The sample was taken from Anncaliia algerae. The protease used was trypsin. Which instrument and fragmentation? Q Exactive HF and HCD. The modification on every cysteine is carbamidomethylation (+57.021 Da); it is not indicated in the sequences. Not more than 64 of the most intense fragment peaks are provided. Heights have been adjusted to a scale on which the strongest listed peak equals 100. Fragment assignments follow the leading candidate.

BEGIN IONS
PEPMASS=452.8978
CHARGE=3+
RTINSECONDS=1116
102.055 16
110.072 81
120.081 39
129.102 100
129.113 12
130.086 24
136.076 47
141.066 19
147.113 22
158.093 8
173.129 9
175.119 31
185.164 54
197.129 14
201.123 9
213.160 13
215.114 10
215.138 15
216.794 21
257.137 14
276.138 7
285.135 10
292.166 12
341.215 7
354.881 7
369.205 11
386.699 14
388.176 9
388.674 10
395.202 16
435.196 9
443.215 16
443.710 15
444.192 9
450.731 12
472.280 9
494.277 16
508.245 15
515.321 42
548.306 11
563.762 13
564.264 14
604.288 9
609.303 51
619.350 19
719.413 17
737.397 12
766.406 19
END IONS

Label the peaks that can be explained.
y_1 +R: 175.119
y_3 +YG: 395.202
y_4 +V: 494.277
y_5 +D: 609.303
y_6 +K: 737.397
y_6²⁺: 369.205
y_7²⁺ +Y: 450.731
y_8²⁺ +D: 508.245
b_2 +LV: 213.160
y_1-NH3: 158.093
y_2-NH3: 215.114
y_9-H2O²⁺: 563.762
y_9-NH3²⁺: 564.264
a_2: 185.164
immonium E: 102.055
immonium R: 129.113
immonium Y: 136.076

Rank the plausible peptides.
{"LVEDYKDVYGR": "99%"}

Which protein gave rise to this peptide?
Proteasome alpha-type subunits domain-containing protein (H312_00335, A0A059F5C7), residues 91 to 101.

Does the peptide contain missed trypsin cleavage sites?
1, located after K6.